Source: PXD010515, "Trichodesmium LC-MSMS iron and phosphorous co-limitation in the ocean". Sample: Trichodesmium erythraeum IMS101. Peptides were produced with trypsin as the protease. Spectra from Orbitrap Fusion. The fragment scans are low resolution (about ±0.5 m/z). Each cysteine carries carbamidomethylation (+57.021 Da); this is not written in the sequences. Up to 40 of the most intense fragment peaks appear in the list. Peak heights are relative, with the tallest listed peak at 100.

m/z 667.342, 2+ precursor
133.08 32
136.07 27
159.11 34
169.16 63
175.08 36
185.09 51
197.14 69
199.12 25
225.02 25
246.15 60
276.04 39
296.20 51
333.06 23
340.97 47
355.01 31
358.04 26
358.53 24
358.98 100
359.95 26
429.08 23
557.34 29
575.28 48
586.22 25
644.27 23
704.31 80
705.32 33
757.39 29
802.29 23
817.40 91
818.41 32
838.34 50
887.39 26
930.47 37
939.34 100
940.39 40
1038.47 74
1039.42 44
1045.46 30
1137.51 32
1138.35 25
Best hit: VPVVTGALMMCR (0.90)
Chemical formula: C56H100N16O15S3 | Theoretical neutral mass: 1332.6716 Da | Bond coverage: 5 of 11 | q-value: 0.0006 | Precursor neutral mass: 1332.669 Da
Peaks accounted for:
133.08 32 ?
136.07 27 ?
159.11 34 ?
169.16 63 a2
175.08 36 y1
185.09 51 ?
197.14 69 b2
199.12 25 ?
225.02 25 ?
246.15 60 ?
276.04 39 ?
296.20 51 b3
333.06 23 ?
340.97 47 ?
355.01 31 ?
358.04 26 ?
358.53 24 ?
358.98 100 ?
359.95 26 ?
429.08 23 ?
557.34 29 ?
575.28 48 ?
586.22 25 ?
644.27 23 ?
704.31 80 ?
705.32 33 ?
757.39 29 ?
802.29 23 ?
817.40 91 ?
818.41 32 ?
838.34 50 y7
887.39 26 ?
930.47 37 ?
939.34 100 y8
940.39 40 y8 13C
1038.47 74 y9
1039.42 44 y9 13C
1045.46 30 ?
1137.51 32 y10
1138.35 25 y10 13C